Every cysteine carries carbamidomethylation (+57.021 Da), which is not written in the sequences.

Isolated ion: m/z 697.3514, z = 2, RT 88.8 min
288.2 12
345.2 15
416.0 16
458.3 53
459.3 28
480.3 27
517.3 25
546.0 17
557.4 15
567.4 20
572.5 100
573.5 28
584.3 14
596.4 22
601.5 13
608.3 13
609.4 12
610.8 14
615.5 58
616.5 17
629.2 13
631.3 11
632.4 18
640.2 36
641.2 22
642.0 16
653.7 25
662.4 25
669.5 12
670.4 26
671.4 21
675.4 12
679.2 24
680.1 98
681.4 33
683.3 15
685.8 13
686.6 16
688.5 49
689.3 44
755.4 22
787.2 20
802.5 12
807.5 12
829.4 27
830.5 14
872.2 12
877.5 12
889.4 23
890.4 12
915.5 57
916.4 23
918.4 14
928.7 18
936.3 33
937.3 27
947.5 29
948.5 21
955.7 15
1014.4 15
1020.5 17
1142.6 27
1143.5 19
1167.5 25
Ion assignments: y2 288.2, y4 458.3, y5 557.4, y6 670.4, y11²⁺ 596.4, y12²⁺ 640.2, b9 936.3, b9-H2O 918.4, precursor-H2O²⁺ 688.5
Suggested sequence: DSGSDM(diox)VLVGLLR, probability 90%
Molecular formula: C57H100N16O22S; Protein: Hypoxanthine phosphoribosyltransferase (hpt, P0A9M2); Protein positions: 31-43

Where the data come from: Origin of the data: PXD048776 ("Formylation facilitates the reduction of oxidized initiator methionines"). The sample originates from Escherichia coli. Recorded for this sample: method: C18 nanoLC, Orbitrap Fusion Lumos, positive mode, DDA CID. Proteolysis: trypsin. Which fragmentation method? CID. MS2 resolution: low (0.5 m/z tolerance).